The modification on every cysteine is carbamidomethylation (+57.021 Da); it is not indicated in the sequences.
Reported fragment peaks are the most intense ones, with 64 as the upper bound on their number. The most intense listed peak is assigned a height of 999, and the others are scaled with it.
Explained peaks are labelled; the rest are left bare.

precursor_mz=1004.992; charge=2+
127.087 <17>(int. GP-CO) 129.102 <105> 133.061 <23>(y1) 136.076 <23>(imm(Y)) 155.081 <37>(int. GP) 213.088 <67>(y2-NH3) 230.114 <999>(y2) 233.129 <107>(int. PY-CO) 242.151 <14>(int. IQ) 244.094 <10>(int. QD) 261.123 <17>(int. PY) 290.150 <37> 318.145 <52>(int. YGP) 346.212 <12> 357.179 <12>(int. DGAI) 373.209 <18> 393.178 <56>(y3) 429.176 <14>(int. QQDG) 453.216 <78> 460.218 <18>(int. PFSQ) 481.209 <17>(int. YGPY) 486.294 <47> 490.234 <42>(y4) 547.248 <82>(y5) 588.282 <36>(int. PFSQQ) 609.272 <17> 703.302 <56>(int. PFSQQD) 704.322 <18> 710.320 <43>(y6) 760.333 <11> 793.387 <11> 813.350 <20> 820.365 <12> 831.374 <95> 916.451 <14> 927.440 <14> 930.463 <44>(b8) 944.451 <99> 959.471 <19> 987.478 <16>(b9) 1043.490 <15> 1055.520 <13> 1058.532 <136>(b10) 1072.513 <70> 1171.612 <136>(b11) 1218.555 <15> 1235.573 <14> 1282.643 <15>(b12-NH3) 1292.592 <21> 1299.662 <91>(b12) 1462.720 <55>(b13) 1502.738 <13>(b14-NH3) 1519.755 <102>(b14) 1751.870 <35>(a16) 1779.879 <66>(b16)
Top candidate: VKPFSQQDGAIQYGPYPN
Confidence: confident, 99%
Could also be: nothing close
Calculated mass: 2007.9690 Da | Intensity explained: 76% | Bond coverage: 10 of 17 | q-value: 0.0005 | Taxon: Trichoplusia ni | Measured neutral mass: 2007.969 Da | Order taken from the database: V1-D8

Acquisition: Organisms in this study: Spodoptera frugiperda and Trichoplusia ni. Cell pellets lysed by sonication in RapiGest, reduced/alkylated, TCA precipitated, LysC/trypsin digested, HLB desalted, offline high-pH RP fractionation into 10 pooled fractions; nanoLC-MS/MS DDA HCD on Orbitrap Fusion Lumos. Experimental condition: strain: High Five; material: cells; extract: tryptic peptides, high pH reversed-phase prefractionated; method: MaxQuant Andromeda peak list, HCD FTMS. Cleaved with trypsin. These are deconvoluted peaks, so an ion of higher charge, the precursor included, can appear at its 1+ m/z.